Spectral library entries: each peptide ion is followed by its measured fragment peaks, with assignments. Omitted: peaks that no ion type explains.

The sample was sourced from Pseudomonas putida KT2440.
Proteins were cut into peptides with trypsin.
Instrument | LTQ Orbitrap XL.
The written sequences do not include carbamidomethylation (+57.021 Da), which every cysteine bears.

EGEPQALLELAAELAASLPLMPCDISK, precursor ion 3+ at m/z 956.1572
211.14 : 4 "int(LP)";
373.12 : 2 "int(PCD)";
530.76 : 7 "y9^2";
719.34 : 45 "y6";
725.34 : 13 "b7";
838.43 : 13 "b8";
850.38 : 10 "y7";
967.46 : 4 "b9";
1060.51 : 100 "y9";
1080.55 : 4 "b10";
1151.58 : 7 "b11";
1173.59 : 3 "y10";
1222.63 : 4 "b12";
1260.63 : 8 "y11";
1331.66 : 4 "y12";
1351.67 : 20 "b13"
Match confidence: high

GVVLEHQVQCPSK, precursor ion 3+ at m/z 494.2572
110.07 : 14 "immonium H";
129.10 : 100 "a2";
130.09 : 3 "y1-17";
147.11 : 14 "y1";
157.10 : 20 "b2";
249.10 : 3 "int(EH-18)";
267.11 : 19 "int(EH)";
331.20 : 12 "y3";
380.19 : 28 "int(LEH)";
492.24 : 21 "y8^2";
556.76 : 3 "y9^2";
613.30 : 20 "y10^2";
662.83 : 29 "y11^2"
Match confidence: high